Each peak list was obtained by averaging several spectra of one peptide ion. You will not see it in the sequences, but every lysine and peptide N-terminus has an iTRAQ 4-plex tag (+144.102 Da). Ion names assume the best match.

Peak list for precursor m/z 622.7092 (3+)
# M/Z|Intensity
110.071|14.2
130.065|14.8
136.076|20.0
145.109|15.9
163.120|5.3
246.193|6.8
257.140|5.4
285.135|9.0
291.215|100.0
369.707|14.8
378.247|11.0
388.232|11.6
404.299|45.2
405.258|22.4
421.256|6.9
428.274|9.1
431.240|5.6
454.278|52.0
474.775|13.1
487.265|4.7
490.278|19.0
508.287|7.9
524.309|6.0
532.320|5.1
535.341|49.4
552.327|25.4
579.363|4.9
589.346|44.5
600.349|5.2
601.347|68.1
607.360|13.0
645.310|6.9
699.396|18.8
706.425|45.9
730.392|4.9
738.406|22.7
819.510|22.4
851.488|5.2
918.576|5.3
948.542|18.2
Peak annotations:
- 110.071: Imm-H
- 136.076: Imm-Y
- 145.109: intact tag
- 257.140: int HF-CO
- 285.135: int HF
- 291.215: y1
- 369.707: y4++
- 421.256: b2
- 454.278: y2
- 474.775: y6++
- 490.278: b3-H2O
- 508.287: b3
- 524.309: y7++
- 579.363: a4
- 589.346: b4-H2O
- 601.347: y3
- 607.360: b4
- 706.425: b5
- 738.406: y4
- 819.510: b6
- 851.488: y5
- 918.576: b7
- 948.542: y6
ID: YLSVVLVPIHFYK
ID confidence: 0.99
Close rivals: none
Modified residues: only the fixed ones
Theoretical neutral mass: 1865.1059 Da
Matched intensity: 68%
Bonds covered: 11 of 12

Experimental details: The sample analysed here came from Plasmodium falciparum. Ions fragmented via HCD.